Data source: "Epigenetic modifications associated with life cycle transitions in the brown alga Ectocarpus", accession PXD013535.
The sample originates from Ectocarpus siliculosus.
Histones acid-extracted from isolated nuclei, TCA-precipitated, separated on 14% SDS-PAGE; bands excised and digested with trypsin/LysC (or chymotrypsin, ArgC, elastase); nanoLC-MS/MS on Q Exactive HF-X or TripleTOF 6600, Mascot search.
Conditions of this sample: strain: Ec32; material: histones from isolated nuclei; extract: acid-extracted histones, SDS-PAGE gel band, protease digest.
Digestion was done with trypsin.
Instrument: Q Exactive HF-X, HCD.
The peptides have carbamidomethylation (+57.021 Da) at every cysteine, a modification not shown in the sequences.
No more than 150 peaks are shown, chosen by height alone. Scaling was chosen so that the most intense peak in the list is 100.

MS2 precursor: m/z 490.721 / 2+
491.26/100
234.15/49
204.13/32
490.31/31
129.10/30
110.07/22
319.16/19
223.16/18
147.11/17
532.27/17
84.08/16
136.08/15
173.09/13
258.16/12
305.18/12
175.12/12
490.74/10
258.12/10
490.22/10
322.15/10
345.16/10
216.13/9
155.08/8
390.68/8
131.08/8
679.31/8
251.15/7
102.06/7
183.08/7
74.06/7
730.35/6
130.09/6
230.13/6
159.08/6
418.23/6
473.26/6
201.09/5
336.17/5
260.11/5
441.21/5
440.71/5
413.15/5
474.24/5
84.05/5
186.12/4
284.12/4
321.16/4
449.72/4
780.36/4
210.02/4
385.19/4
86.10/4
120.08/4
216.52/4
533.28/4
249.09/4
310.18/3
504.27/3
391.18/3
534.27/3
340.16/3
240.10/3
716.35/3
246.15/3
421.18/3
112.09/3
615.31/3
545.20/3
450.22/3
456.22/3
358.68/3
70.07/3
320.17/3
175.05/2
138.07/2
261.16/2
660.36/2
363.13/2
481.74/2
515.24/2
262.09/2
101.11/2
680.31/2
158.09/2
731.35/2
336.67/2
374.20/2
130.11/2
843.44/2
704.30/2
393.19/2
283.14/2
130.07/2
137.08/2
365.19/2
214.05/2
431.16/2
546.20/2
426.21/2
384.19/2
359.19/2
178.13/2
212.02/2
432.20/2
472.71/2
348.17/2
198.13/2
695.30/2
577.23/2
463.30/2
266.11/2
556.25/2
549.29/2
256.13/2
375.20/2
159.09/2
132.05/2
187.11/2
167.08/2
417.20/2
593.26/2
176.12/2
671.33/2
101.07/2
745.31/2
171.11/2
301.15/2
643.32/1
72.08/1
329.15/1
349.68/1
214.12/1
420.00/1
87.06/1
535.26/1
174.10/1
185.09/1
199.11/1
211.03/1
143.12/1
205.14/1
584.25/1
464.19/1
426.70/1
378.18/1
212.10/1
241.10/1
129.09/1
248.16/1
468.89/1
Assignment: EATM[+15.9949]NVDGK [high]
Modified residues: oxidation on M4; Formula: C38H65N11O17S; Calculated monoisotopic mass: 979.4281 Da; Intensity explained: 33%; Cleavages seen: 8 of 8
Interpreted peaks: 72.08 -> immonium V, 74.06 -> immonium T, 84.05 -> immonium E-H2O, 84.08 -> immonium K-NH3, 87.06 -> immonium N, 101.11 -> immonium K, 102.06 -> a1, 129.10 -> y1-H2O, 130.09 -> y1-NH3, 130.11 -> y1-H2O isotope, 147.11 -> y1, 173.09 -> a2, 174.10 -> a2 isotope, 183.08 -> b2-H2O, 186.12 -> y2-H2O, 187.11 -> y2-NH3, 201.09 -> b2, 204.13 -> y2, 205.14 -> y2 isotope, 258.12 -> y5-NH3^2+, 284.12 -> b3-H2O, 301.15 -> y3-H2O, 319.16 -> y3, 320.17 -> y3 isotope, 329.15 -> int(NVD), 340.16 -> y6^2+, 358.68 -> y7-CH4SO^2+, 363.13 -> int(TM[+15.9949]N), 390.68 -> y7^2+, 391.18 -> y7^2+ isotope, 417.20 -> y8-H2O^2+, 418.23 -> y4, 426.21 -> y8^2+, 426.70 -> y8^2+ isotope, 431.16 -> b4-H2O, 515.24 -> y5-NH3, 532.27 -> y5, 533.28 -> y5 isotope, 545.20 -> b5-H2O, 615.31 -> y6-CH4SO, 679.31 -> y6, 680.31 -> y6 isotope, 780.36 -> y7